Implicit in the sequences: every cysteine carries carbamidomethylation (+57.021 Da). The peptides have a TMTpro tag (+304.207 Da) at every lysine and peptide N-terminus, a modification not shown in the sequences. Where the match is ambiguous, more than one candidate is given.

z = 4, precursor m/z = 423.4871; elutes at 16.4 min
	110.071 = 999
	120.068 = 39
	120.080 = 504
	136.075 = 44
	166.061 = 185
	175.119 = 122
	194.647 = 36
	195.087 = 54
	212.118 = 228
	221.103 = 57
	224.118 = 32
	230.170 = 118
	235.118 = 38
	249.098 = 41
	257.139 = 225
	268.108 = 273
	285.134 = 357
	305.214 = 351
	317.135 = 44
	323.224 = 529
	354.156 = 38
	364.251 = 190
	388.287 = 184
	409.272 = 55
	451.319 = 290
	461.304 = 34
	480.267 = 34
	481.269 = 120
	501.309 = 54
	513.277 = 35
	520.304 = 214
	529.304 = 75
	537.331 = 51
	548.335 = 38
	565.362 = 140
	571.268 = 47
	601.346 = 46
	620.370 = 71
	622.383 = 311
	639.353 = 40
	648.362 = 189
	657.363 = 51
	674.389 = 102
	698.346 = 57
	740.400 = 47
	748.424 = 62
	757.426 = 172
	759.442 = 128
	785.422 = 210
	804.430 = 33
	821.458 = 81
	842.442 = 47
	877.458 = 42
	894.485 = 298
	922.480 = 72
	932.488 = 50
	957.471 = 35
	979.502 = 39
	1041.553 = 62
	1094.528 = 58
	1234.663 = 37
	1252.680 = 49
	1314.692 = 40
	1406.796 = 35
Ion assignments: [(451.32, "y1 +K"), (565.36, "y2 +N"), (622.38, "y3 +G"), (759.44, "y4 +H"), (804.43, "b4"), (932.49, "b5 +Q"), (548.34, "y2-NH3"), (110.07, "imm. H"), (120.08, "imm. F"), (305.21, "tag ion")]
Top hit: FHSQQHGNK
Probability: 0.99
Precursor mass error: -0.2 ppm; Cleavages seen: 5 of 8; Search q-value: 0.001; From protein: Transmembrane protein 120A (Tmem120a, Q8C1E7); Neutral mass: 1689.919 Da; Residues whose order the peaks leave open: F1-Q4

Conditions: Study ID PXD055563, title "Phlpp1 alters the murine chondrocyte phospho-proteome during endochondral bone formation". Material from Mus musculus was analysed. Conditions of this sample: material: chondrocytes; extract: total protein (unenriched); fraction: 11. Proteins were cut into peptides with trypsin. Instrument: Orbitrap Fusion Lumos.